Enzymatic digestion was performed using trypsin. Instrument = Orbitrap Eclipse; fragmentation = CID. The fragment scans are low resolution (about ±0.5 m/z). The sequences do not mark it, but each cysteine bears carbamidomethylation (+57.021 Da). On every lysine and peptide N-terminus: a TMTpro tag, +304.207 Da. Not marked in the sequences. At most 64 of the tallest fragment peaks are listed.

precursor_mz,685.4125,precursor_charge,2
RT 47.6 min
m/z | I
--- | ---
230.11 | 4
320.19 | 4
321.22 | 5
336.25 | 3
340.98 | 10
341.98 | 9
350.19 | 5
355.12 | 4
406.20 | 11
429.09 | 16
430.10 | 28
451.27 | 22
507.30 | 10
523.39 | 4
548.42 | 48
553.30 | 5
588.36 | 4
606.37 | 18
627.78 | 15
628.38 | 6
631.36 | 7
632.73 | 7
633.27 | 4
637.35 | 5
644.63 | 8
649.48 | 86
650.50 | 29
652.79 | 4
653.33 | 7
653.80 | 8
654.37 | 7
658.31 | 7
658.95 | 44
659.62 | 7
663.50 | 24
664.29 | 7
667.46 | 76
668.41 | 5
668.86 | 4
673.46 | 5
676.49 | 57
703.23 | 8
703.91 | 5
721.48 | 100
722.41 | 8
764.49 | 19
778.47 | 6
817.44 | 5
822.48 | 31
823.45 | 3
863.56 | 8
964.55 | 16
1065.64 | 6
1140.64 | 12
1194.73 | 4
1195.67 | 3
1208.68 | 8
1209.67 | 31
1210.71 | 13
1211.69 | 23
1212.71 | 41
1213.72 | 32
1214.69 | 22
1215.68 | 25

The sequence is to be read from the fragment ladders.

The precursor's neutral mass is 1368.810 Da, given m/z 685.4125 and charge 2+.

In the y series, reading runs from the C-terminus and begins at water plus a proton (19.018):
y1 451.27: +432.25 = K(+304.21)
y2 548.42: +97.15 = P
y3 649.48: +101.06 = T
y4 764.49: +115.01 = D
y5 863.56: +99.07 = V
y6 964.55: +100.99 = T
Gap between the last y ion and the whole peptide (MH+): 405.27 = T with the terminal +304.21

Beginning at a proton (1.007), read the b ions from the N-terminus:
b1 406.20: +405.19 = T with the terminal +304.21
b2 507.30: +101.10 = T
b3 606.37: +99.07 = V
b4 721.48: +115.11 = D
b5 822.48: +101.00 = T
From the final b ion to the full peptide (MH+, water subtracted): 529.33 = a gap that may be K(+304.21) + P (this step gives no order)

Sequence matched: TTVDTPK (theoretical mass 1368.811 Da).

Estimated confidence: confident, 99%
Annotation:
451.27	y1
548.42	y2
649.48	y3
764.49	y4
863.56	y5
964.55	y6
406.20	b1
507.30	b2
606.37	b3
721.48	b4
822.48	b5
631.36	y3-H2O
588.36	b3-H2O
676.49	prec-H2O++
650.50	y3 isotope
722.41	b4 isotope
823.45	b5 isotope